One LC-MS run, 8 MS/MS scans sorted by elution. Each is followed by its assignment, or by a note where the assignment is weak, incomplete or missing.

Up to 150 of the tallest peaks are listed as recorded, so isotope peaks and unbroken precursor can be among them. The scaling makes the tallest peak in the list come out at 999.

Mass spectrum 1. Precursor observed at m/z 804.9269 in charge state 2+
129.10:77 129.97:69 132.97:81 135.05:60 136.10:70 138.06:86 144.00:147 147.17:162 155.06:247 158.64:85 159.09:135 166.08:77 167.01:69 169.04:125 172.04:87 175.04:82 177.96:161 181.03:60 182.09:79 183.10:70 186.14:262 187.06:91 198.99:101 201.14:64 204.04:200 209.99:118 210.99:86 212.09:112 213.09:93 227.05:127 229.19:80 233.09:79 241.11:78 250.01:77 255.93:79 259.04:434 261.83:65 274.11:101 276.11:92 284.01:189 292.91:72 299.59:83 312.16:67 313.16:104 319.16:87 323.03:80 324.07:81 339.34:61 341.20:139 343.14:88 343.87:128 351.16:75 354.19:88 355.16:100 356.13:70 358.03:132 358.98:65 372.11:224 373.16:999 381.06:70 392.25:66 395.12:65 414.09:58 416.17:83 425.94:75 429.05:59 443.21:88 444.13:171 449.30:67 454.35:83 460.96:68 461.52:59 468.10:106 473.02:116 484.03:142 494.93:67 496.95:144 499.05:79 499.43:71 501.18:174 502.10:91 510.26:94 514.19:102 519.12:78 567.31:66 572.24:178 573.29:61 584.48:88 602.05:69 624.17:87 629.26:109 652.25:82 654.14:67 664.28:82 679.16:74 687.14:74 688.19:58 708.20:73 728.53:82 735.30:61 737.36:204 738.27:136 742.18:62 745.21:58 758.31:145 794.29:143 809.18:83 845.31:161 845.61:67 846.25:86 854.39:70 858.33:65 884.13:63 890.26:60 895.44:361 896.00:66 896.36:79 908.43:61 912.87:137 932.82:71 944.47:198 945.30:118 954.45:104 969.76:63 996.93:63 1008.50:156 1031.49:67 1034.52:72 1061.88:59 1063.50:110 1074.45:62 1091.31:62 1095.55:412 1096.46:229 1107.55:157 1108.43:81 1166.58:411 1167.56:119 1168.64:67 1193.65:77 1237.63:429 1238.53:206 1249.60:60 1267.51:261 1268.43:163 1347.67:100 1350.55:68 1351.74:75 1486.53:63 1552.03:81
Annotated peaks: 175.04 -> y(1); 241.11 -> b(2)-18; 259.04 -> b(2); 354.19 -> b(3)-18; 355.16 -> b(3)-17; 372.11 -> b(3); 416.17 -> y(4); 443.21 -> b(4); 514.19 -> b(5); 737.36 -> y(7); 794.29 -> y(8); 854.39 -> b(9)-18; 895.44 -> y(9); 1008.50 -> y(10); 1095.55 -> y(11); 1096.46 -> y(11) 13C; 1166.58 -> y(12); 1167.56 -> y(12) 13C; 1193.65 -> b(12); 1237.63 -> y(13); 1238.53 -> y(13) 13C
Assignment: [Carbamidomethyl]-SNLAASLTGPHSIAGR [tentative]
Precursor neutral mass: 1607.839 Da

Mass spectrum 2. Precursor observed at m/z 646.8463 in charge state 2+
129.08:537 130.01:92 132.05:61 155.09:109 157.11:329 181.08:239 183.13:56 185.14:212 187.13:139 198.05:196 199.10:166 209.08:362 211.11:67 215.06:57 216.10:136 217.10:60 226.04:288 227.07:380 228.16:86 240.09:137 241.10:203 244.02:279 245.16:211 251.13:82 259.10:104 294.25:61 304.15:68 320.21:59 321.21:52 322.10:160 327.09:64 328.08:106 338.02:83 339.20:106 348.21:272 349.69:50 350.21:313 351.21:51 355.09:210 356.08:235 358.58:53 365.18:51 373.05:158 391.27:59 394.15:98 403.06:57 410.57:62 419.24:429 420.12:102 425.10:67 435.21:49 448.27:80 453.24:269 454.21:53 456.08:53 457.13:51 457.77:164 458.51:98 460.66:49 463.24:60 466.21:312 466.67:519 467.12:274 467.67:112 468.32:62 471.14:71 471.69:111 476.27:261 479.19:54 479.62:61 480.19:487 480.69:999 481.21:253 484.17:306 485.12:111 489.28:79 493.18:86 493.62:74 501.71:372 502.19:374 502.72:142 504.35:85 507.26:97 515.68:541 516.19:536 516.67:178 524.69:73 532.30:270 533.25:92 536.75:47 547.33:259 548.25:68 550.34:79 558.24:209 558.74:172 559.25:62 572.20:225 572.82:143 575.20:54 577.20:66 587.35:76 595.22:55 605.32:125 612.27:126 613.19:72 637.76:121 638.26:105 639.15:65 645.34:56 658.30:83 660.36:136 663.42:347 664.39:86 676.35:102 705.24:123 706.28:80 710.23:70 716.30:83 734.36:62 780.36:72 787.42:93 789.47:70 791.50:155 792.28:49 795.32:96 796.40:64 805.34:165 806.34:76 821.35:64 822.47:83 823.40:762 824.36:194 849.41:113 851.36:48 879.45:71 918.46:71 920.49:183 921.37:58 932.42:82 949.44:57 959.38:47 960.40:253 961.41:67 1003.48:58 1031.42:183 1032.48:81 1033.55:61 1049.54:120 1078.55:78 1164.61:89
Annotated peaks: 132.05 -> y(1); 216.10 -> a(2); 226.04 -> b(2)-18; 227.07 -> b(2)-17 or y(2)-18; 244.02 -> b(2); 245.16 -> y(2); 355.09 -> b(3)-18; 356.08 -> b(3)-17; 373.05 -> b(3); 435.21 -> y(4)-18; 453.24 -> y(4); 454.21 -> y(4) 13C; 484.17 -> b(4)-18; 502.19 -> b(4); 612.27 -> b(5)-18; 637.76 -> precursor-18^2; 663.42 -> y(6); 664.39 -> y(6) 13C; 710.23 -> b(6)-17; 791.50 -> y(7); 823.40 -> b(7)-17; 824.36 -> b(7)-17 13C; 920.49 -> y(8); 921.37 -> y(8) 13C; 949.44 -> a(8); 959.38 -> b(8)-18; 960.40 -> b(8)-17; 961.41 -> b(8)-17 13C; 1031.42 -> b(9)-17; 1032.48 -> b(9)-17 13C; 1049.54 -> y(9); 1164.61 -> y(10)
Assignment: QDEEKPLHALL [firm]
Precursor neutral mass: 1291.678 Da

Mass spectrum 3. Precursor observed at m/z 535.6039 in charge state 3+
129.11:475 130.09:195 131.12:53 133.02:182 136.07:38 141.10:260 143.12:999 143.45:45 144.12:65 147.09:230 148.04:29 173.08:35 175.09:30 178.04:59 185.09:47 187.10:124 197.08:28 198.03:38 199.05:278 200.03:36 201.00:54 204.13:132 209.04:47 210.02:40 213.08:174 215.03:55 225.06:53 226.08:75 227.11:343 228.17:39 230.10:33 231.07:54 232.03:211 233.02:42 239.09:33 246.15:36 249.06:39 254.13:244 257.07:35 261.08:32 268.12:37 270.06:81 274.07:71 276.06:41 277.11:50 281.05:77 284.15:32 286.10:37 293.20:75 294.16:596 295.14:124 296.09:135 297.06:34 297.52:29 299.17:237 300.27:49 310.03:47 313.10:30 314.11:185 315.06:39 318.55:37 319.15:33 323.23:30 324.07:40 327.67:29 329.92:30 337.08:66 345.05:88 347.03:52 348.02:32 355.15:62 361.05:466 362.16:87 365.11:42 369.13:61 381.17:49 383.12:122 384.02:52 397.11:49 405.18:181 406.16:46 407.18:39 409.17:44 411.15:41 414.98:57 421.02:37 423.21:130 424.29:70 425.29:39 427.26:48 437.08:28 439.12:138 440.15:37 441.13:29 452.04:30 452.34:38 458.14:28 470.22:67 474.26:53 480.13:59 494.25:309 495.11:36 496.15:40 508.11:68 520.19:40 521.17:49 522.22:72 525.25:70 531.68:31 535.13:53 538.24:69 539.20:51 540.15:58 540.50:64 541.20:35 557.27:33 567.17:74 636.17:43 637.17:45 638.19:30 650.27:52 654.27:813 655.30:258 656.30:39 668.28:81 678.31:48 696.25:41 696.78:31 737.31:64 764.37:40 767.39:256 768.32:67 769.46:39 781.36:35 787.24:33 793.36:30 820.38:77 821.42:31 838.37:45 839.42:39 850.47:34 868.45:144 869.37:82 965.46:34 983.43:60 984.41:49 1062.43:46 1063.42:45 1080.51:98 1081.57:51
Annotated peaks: 129.11 -> y(1)-18; 143.12 -> a(1); 147.09 -> y(1); 294.16 -> y(2); 299.17 -> b(2); 405.18 -> y(3)-18; 423.21 -> y(3); 494.25 -> y(4); 495.11 -> y(4) 13C; 525.25 -> b(4); 654.27 -> y(5); 655.30 -> y(5) 13C; 737.31 -> b(6); 767.39 -> y(6); 768.32 -> y(6) 13C; 838.37 -> b(7); 868.45 -> y(7); 869.37 -> y(7) 13C; 983.43 -> y(8); 1080.51 -> y(9); 1081.57 -> y(9) 13C
Assignment: [Carbamidomethyl]-LKPEPDTLC[Carbamidomethyl]AEFK [tentative]; or LK[Carbamidomethyl]PEPDTLC[Carbamidomethyl]AEFK [speculative]
Localization is not certain.
Precursor neutral mass: 1603.790 Da

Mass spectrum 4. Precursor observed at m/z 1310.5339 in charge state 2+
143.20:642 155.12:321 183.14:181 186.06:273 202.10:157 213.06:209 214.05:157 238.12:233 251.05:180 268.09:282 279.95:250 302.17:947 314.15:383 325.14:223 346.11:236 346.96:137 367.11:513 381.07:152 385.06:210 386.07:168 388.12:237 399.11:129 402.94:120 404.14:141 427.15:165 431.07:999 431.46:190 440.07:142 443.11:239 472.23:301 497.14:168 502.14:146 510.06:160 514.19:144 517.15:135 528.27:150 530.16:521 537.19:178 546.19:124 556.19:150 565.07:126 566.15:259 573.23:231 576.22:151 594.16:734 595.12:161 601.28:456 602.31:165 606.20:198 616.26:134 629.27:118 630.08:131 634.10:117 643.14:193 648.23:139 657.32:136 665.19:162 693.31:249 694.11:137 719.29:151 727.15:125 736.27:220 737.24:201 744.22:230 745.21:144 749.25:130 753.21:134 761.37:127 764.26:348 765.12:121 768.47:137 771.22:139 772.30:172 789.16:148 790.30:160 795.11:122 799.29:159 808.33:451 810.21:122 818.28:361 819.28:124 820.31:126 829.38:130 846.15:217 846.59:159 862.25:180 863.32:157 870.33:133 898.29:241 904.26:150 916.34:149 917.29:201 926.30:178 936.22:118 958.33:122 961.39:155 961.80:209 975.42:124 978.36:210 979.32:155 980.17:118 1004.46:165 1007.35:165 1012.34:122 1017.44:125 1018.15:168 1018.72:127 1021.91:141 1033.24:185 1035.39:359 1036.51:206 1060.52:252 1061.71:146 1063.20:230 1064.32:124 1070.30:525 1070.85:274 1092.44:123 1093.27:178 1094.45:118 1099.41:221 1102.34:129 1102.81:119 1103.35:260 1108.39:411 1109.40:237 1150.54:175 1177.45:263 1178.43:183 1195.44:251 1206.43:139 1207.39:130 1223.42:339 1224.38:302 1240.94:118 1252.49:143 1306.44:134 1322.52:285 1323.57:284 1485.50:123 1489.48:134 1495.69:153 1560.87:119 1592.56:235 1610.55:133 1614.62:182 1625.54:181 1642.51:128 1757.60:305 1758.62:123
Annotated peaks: 143.20 -> a(1); 268.09 -> b(2); 325.14 -> b(3); 472.23 -> b(4); 517.15 -> y(5)-18; 573.23 -> a(5); 601.28 -> b(5); 602.31 -> b(5) 13C; 736.27 -> a(6); 764.26 -> b(6); 765.12 -> b(6) 13C; 863.32 -> b(7); 898.29 -> y(8); 978.36 -> b(8); 979.32 -> b(8) 13C; 1017.44 -> b(9)-18 or y(9)-18; 1035.39 -> y(9) or b(9); 1150.54 -> b(10); 1177.45 -> y(10)-18 or y(20)^2; 1195.44 -> y(10); 1306.44 -> y(11)-17; 1625.54 -> y(14)-17; 1642.51 -> y(14); 1757.60 -> y(15); 1758.62 -> y(15) 13C
Assignment: [Carbamidomethyl]-LPGM[Oxidation]EYVDGDFQC[Carbamidomethyl]HTFDSSNVE [fair]
Precursor neutral mass: 2619.053 Da

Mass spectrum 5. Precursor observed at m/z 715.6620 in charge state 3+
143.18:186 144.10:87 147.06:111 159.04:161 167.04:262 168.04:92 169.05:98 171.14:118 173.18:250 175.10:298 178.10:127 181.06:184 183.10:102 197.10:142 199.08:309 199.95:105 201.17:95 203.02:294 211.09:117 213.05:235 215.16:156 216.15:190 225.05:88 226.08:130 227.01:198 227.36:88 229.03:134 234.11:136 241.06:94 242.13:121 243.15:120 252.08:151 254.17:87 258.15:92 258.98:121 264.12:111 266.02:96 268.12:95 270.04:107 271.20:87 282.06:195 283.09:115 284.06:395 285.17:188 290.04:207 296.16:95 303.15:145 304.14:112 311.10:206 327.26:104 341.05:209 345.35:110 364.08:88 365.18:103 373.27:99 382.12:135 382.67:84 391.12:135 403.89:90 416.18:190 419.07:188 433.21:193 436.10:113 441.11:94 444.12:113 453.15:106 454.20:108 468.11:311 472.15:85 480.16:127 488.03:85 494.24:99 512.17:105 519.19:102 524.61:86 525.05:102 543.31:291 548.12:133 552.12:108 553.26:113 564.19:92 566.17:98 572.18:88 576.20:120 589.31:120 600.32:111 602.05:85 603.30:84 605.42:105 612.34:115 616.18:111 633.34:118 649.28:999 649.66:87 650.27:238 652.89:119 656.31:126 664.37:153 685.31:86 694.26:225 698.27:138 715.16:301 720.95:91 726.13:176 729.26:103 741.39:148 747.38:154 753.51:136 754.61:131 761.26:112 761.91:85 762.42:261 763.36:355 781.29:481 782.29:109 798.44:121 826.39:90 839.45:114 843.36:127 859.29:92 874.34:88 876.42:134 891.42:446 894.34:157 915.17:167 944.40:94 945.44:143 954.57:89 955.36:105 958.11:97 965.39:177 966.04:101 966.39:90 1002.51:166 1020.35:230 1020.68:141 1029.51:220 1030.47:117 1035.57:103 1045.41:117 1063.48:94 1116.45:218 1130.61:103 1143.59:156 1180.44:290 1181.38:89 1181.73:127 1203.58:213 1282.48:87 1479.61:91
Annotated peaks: 159.04 -> Imm-W; 167.04 -> a(1); 175.10 -> y(1); 264.12 -> b(2)-18; 282.06 -> b(2); 290.04 -> y(2); 436.10 -> y(3)-17; 453.15 -> y(3); 468.11 -> b(3); 649.28 -> y(5); 694.26 -> b(5); 762.42 -> y(6); 763.36 -> b(6)-18; 781.29 -> b(6); 782.29 -> b(6) 13C; 839.45 -> y(14)^2; 891.42 -> y(7); 894.34 -> b(7); 965.39 -> b(8); 1180.44 -> y(9); 1181.38 -> y(9) 13C
Assignment: [Carbamidomethyl]-HSWPESLAC[Carbamidomethyl]EELPVYDR [tentative]; or H[Carbamidomethyl]SWPESLAC[Carbamidomethyl]EELPVYDR [speculative]
Localization is not certain.
Precursor neutral mass: 2143.964 Da

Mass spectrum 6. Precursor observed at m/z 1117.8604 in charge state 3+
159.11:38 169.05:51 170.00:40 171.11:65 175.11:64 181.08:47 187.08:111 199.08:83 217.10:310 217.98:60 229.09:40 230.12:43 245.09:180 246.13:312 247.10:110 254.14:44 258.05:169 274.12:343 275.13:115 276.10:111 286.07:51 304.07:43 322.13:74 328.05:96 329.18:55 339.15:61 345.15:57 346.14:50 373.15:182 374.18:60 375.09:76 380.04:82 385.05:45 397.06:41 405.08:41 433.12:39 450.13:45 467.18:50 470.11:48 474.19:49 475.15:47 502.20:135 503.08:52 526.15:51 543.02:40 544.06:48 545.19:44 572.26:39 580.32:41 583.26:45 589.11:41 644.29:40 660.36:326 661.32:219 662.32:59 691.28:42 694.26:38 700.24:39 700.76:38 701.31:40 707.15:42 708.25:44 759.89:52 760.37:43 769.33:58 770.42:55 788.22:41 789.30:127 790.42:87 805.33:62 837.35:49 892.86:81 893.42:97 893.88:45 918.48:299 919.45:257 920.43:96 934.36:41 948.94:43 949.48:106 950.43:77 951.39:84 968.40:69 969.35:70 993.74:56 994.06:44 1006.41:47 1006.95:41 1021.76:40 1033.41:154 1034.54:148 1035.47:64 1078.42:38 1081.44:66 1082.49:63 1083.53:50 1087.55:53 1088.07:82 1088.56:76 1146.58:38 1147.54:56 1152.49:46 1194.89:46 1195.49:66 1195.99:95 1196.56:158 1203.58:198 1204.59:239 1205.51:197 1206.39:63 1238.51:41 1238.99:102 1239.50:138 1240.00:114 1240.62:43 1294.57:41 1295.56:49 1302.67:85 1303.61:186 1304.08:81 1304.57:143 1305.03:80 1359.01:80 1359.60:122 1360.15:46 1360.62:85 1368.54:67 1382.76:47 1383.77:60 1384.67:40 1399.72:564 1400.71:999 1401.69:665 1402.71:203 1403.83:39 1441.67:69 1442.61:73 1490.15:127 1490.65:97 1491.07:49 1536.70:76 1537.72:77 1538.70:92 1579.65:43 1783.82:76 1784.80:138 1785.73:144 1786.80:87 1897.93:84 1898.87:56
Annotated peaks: 159.11 -> Imm-W; 175.11 -> y(1); 246.13 -> a(2); 274.12 -> b(2); 322.13 -> y(2); 375.09 -> b(3); 660.36 -> y(5); 789.30 -> y(6); 892.86 -> y(15)^2; 918.48 -> y(7); 948.94 -> y(16)^2; 1033.41 -> y(8) or b(9)-17; 1146.58 -> y(9); 1203.58 -> y(10); 1238.99 -> y(21)^2; 1302.67 -> y(11); 1303.61 -> y(22)^2; 1399.72 -> y(12); 1536.70 -> y(13); 1537.72 -> y(13) 13C; 1783.82 -> y(15)
Assignment: SWTPFQESSEYIISC[Carbamidomethyl]HPVGIDEEPLQFR [firm]
Precursor neutral mass: 3350.559 Da

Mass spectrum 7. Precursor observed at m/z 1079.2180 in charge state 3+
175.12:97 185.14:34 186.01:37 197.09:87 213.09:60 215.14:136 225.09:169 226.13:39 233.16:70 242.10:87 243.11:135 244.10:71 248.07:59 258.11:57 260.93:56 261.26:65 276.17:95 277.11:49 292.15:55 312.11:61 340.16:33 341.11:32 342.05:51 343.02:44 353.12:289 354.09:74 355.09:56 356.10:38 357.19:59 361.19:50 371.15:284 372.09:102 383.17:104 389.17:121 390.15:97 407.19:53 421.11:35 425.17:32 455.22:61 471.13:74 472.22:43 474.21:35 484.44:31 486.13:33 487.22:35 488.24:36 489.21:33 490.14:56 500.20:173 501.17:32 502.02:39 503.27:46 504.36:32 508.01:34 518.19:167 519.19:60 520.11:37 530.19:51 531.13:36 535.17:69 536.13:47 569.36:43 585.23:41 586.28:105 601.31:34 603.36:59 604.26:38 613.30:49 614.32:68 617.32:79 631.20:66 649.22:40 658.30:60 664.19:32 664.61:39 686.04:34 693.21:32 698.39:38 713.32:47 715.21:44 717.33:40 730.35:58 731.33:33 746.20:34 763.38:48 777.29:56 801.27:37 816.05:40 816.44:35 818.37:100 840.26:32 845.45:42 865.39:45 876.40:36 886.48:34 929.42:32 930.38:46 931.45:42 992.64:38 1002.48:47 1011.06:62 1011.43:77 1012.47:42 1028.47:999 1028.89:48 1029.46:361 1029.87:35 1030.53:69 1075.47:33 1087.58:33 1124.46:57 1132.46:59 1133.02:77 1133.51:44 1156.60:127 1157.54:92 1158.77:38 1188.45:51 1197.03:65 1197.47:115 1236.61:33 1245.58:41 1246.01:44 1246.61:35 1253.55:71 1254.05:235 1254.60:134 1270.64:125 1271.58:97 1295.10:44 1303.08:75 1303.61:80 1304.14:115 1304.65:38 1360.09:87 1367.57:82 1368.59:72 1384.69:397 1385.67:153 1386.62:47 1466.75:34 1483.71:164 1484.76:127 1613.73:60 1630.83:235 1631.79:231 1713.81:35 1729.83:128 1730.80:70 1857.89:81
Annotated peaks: 175.12 -> y(1); 215.14 -> a(2); 225.09 -> b(2)-18; 243.11 -> b(2); 312.11 -> y(2); 353.12 -> b(3)-18; 371.15 -> b(3); 372.09 -> b(3) 13C; 383.17 -> y(3); 500.20 -> b(4)-18; 518.19 -> b(4); 519.19 -> b(4) 13C; 530.19 -> y(4); 613.30 -> b(5)-18; 614.32 -> b(5)-17; 658.30 -> y(5); 713.32 -> b(6)-17; 730.35 -> b(6); 731.33 -> b(6) 13C; 801.27 -> y(6)-17; 816.05 -> y(13)^2; 818.37 -> y(6); 865.39 -> y(14)^2; 929.42 -> y(15)^2; 1011.06 -> y(16)^2; 1028.47 -> y(8); 1075.47 -> y(17)^2; 1156.60 -> y(9); 1157.54 -> y(9) 13C; 1197.03 -> y(19)^2; 1254.05 -> y(20)^2; 1270.64 -> y(10); 1271.58 -> y(10) 13C; 1303.08 -> y(21)^2; 1360.09 -> y(22)^2; 1367.57 -> y(11)-17; 1368.59 -> y(11)-17 13C; 1384.69 -> y(11); 1385.67 -> y(11) 13C; 1483.71 -> y(12); 1484.76 -> y(12) 13C; 1630.83 -> y(13); 1631.79 -> y(13) 13C; 1729.83 -> y(14); 1730.80 -> y(14) 13C; 1857.89 -> y(15)
Assignment: ELQFLVLENEYQVFVNNKPIC[Carbamidomethyl]QFAHR [firm]
Precursor neutral mass: 3234.632 Da

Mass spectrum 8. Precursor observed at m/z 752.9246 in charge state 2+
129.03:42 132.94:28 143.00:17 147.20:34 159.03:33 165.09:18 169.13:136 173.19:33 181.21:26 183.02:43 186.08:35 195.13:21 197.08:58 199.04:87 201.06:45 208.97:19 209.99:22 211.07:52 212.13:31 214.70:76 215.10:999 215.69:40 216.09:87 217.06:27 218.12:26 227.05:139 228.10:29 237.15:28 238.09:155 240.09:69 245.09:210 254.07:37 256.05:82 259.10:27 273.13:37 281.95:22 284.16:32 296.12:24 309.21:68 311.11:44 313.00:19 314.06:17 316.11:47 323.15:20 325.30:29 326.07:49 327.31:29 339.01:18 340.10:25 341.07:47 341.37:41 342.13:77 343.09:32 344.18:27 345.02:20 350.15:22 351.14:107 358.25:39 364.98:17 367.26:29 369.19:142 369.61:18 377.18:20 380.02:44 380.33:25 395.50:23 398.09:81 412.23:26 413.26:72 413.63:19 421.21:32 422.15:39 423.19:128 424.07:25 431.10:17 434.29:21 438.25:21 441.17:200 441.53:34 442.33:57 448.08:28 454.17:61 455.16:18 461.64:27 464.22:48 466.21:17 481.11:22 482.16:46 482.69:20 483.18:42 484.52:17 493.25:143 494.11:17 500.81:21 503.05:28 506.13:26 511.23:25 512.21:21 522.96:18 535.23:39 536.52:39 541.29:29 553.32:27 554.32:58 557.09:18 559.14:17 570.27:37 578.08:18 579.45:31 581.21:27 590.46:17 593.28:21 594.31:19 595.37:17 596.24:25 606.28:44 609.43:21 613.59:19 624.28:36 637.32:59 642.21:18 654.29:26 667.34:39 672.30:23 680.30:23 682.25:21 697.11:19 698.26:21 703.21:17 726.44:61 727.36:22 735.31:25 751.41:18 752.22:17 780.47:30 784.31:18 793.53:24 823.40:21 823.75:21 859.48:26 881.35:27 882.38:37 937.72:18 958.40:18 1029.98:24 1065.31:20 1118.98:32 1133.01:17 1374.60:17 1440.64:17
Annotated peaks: 197.08 -> y(2)-18; 215.10 -> y(2); 240.09 -> b(3); 311.11 -> b(4); 344.18 -> y(3); 398.09 -> b(5); 423.19 -> y(4)-18; 424.07 -> y(4)-18 13C; 441.17 -> y(4); 493.25 -> b(6)-18; 494.11 -> b(6)-18 13C; 511.23 -> b(6); 606.28 -> b(7)-18; 624.28 -> b(7); 637.32 -> y(6); 881.35 -> y(8)
Assignment: AAPASILPFPVPEPV [firm]
Precursor neutral mass: 1503.835 Da

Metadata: Proteolytic enzyme: trypsin. Fragmentation was done with HCD. Fragments were measured at unit resolution, so match them within 0.5 m/z.